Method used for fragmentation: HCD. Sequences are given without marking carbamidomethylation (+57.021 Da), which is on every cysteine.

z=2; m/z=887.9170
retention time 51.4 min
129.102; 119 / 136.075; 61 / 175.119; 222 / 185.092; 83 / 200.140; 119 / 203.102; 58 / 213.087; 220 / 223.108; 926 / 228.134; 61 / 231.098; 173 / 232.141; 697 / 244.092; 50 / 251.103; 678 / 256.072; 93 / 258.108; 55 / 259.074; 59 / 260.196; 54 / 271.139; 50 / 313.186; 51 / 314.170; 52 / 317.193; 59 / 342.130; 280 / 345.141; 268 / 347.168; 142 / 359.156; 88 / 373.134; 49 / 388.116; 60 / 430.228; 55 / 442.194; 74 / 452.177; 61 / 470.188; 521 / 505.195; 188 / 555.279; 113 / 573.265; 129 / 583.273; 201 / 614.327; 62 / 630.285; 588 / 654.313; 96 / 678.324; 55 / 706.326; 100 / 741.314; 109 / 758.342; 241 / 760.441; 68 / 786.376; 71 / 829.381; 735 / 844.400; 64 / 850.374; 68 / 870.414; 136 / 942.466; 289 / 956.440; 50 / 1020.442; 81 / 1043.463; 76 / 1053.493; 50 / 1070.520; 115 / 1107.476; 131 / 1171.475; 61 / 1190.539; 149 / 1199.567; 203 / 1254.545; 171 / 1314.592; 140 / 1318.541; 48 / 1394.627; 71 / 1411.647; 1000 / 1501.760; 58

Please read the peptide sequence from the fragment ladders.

The precursor m/z of 887.9170 at charge 2+ translates to a neutral mass of 1773.819 Da.

y series, read from the C-terminus, beginning at water plus a proton (19.018):
y1 175.119: +156.101 = R
y2 232.141: +57.022 = G
y3 347.168: +115.027 = perhaps D
y5 573.265: +226.097 = maybe E + P; order not shown
y6 630.285: +57.020 = G
y7 758.342: +128.057 = Q
y8 829.381: +71.039 = A
y9 942.466: +113.085 = L/I
y10 1070.520: +128.054 = Q
y11 1199.567: +129.047 = E
y12 1314.592: +115.025 = D
y13 1411.647: +97.055 = P
Last y ion to whole peptide (MH+): 363.18 = an unassigned stretch

These singly charged ions give only part of the sequence: <363.18>PDEQLAQG<226.097><115.027>GR. Read L as L or I.

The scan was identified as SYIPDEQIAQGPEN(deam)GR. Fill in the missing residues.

Gap 363.18 -> SYI (363.179)
Gap 226.097 -> PE (226.095)
Gap 115.027 -> N(deam) (115.027)
The peptide's calculated mass is 1773.817 Da.

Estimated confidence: 0.99
Peak labels: {"y1": 175.119, "y2": 232.141, "y3": 347.168, "y5": 573.265, "y6": 630.285, "y7": 758.342, "y8": 829.381, "y9": 942.466, "y10": 1070.520, "y11": 1199.567, "y12": 1314.592, "y13": 1411.647, "y13++": 706.326, "y15++": 844.400, "b2": 251.103, "y7-NH3": 741.314, "y10-NH3": 1053.493, "y13-NH3": 1394.627, "a2": 223.108, "internal PD-CO": 185.092, "internal PD": 213.087, "internal EQ": 258.108, "internal QIA": 313.186, "internal PDE": 342.130, "internal DEQ": 373.134, "internal PDEQ": 470.188, "internal PDEQI": 583.273, "internal PDEQIA": 654.313, "immonium Y": 136.075}